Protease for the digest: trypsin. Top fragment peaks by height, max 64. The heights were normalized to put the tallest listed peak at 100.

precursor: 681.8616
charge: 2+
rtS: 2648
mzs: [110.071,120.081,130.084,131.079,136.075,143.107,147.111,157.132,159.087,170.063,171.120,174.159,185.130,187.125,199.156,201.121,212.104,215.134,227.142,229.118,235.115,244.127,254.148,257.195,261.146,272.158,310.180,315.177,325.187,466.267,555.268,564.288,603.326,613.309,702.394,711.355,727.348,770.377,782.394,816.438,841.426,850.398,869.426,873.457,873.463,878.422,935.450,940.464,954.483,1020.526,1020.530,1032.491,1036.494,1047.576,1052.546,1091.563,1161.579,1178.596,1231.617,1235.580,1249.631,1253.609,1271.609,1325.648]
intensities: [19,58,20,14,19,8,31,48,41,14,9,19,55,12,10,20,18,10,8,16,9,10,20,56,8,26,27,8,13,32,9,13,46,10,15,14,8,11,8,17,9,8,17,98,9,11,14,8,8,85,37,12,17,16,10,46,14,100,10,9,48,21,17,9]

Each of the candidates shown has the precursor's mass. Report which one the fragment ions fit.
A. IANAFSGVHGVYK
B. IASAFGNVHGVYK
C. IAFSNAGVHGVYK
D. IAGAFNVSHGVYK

B
Matched fragment ions of the b and y series: 9 for A, 14 for B, 9 for C and 8 for D.

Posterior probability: 0.99
Fragment ions: 147.111 -> y1; 310.180 -> y2; 466.267 -> y4; 603.326 -> y5; 702.394 -> y6; 816.438 -> y7; 873.457 -> y8; 1020.526 -> y9; 1091.563 -> y10; 1178.596 -> y11; 1249.631 -> y12; 185.130 -> b2; 272.158 -> b3; 954.483 -> b10; 130.084 -> y1-17; 1161.579 -> y11-17; 1231.617 -> y12-18; 254.148 -> b3-18; 325.187 -> b4-18; 157.132 -> a2; 110.071 -> Imm-H; 120.081 -> Imm-F; 136.075 -> Imm-Y